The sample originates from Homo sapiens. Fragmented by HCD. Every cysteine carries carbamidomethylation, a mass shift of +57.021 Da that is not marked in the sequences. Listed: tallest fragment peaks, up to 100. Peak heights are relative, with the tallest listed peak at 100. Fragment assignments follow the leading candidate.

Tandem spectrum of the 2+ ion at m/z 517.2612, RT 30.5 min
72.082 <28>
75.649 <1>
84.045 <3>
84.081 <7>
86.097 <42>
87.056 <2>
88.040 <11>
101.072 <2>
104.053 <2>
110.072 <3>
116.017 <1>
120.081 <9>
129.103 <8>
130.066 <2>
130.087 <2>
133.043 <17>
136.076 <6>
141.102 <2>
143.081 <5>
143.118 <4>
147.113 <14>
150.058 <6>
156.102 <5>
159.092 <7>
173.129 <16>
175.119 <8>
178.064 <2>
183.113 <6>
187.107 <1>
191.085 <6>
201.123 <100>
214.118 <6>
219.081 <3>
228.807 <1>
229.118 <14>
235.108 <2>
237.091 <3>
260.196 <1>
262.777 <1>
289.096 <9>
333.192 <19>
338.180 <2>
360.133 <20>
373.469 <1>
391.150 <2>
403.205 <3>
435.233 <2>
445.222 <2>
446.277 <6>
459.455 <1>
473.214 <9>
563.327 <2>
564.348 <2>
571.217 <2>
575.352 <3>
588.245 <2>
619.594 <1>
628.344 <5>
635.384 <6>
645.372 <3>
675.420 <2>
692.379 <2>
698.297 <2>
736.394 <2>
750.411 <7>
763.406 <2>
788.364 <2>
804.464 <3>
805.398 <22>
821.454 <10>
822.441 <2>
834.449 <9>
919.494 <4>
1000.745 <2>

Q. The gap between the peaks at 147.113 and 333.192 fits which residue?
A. gap=186.079; residue=tryptophan (W); residue mass=186.079

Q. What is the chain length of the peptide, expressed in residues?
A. 8 amino acid residues.

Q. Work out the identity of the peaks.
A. 84.045 -> immonium Q-NH3; 84.081 -> immonium K-NH3; 86.097 -> immonium L/I; 88.040 -> a1; 101.072 -> immonium Q; 129.103 -> y1-H2O; 130.087 -> y1-NH3; 133.043 -> immonium C(cam); 147.113 -> y1; 159.092 -> immonium W; 201.123 -> a2; 229.118 -> b2; 289.096 -> int. CQ; 333.192 -> y2; 360.133 -> int. CQA; 403.205 -> y6^2+; 446.277 -> y3; 473.214 -> int. ICQA; 571.217 -> b5-NH3; 588.245 -> b5; 628.344 -> y5-NH3; 645.372 -> y5; 805.398 -> y6

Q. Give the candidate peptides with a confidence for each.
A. DICQAIWK
ID confidence: confident, 98%

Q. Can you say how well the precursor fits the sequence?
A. The calculated value is m/z 517.2604, and the resulting error is +1.5 ppm.

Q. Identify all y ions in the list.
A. y1, y2, y3, y5 and y6.

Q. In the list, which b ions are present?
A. b2 and b5.

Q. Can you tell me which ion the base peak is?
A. m/z 201.123 = a2; the first 2 residues (DI), charge 1+, minus CO.